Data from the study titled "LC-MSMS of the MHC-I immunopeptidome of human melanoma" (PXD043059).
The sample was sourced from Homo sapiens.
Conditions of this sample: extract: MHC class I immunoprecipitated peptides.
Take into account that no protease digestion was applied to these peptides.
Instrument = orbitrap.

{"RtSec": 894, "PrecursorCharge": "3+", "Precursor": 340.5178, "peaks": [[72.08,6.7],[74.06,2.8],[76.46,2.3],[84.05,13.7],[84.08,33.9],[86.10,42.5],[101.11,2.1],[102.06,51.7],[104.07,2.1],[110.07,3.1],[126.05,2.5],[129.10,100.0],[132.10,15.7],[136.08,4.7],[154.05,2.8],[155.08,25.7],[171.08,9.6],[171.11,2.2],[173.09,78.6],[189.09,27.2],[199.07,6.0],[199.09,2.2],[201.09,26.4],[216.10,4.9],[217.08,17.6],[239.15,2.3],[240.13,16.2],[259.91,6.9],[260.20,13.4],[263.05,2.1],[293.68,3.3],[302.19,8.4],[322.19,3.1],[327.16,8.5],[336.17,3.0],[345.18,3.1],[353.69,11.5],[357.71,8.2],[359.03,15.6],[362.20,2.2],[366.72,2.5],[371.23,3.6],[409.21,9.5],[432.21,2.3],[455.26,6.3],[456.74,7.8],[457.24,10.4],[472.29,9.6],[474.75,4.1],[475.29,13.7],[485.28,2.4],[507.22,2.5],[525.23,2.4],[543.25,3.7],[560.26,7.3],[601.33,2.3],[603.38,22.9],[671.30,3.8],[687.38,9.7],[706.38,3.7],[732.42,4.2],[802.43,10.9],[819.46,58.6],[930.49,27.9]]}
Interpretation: AESEKSQKL
Assignment confidence: 99%
Mods: none; Precursor mass error: +2.0 ppm; Explained intensity: 64%; Bonds covered: 7 of 8; Protein match: Nuclear mitotic apparatus protein 1 (NUMA1, Q14980); Organism: Homo sapiens; Precursor neutral mass: 1018.532 Da; Order not shown by the fragments: S6-Q7
Peak annotations:
y1 132.10
y2 260.20
y4 475.29
y5 603.38
y5 2+ 302.19
y6 732.42
y6 2+ 366.72
y7 819.46
y8 2+ 474.75
b2 201.09
y3-NH3 371.23
y5-NH3 2+ 293.68
y6-H2O 2+ 357.71
y7-NH3 802.43
y8-H2O 930.49
a2 173.09
ES-CO internal 189.09
ES-H2O internal 199.07
SQ internal 216.10
ES internal 217.08
SEK-H2O internal 327.16
SEK internal 345.18
SEKS internal 432.21
KSQK internal 472.29
Imm-E-H2O 84.05
Imm-K-NH3 84.08
Imm-L/I 86.10
Imm-K 101.11
Imm-E 102.06